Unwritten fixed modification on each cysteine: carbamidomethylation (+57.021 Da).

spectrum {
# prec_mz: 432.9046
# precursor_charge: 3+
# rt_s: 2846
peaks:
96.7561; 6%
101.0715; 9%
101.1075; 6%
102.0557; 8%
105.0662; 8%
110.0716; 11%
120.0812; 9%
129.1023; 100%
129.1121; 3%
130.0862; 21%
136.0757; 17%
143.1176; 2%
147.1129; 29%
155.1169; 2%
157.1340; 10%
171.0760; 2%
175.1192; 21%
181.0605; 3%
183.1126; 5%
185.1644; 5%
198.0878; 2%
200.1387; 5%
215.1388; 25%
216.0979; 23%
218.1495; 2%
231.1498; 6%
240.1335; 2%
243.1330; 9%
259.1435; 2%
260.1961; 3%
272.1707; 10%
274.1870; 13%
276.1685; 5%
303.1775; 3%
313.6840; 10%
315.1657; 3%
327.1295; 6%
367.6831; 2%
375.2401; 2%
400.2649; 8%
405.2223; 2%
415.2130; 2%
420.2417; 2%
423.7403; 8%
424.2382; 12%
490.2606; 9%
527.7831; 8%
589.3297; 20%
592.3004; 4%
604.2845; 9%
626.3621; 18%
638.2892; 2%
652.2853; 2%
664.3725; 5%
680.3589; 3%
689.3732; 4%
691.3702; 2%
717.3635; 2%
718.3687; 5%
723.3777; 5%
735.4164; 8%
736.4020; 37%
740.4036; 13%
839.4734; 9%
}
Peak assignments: 101.0715: imm(Q), 101.1075: imm(K), 102.0557: imm(E), 129.1121: imm(R), 175.1192: y1, 215.1388: a2, 243.1330: b2, 272.1707: y2, 313.6840: y5^2+, 315.1657: SQV internal, 400.2649: y3, 420.2417: y7^2+, 527.7831: y9^2+, 592.3004: y10^2+, 626.3621: y5, 723.3777: y6-NH3, 740.4036: y6, 839.4734: y7
Candidates, best first:
1) IESQVNPEKPR [90%]
PTMs: none; Calculated monoisotopic mass: 1295.6834 Da; Backbone bonds with an ion: 8 of 10; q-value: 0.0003; Protein match: Selenoprotein H (TRIADDRAFT_56553, B3RYG8); Location: 60-70; Order not shown by the fragments: S3-Q4, P7-E8

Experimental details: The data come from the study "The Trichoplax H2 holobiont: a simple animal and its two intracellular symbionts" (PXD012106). Source organism: Trichoplax sp. H2. Sample details: material: whole animals. Digested with trypsin. Mass spectrometer Q Exactive, fragmentation HCD.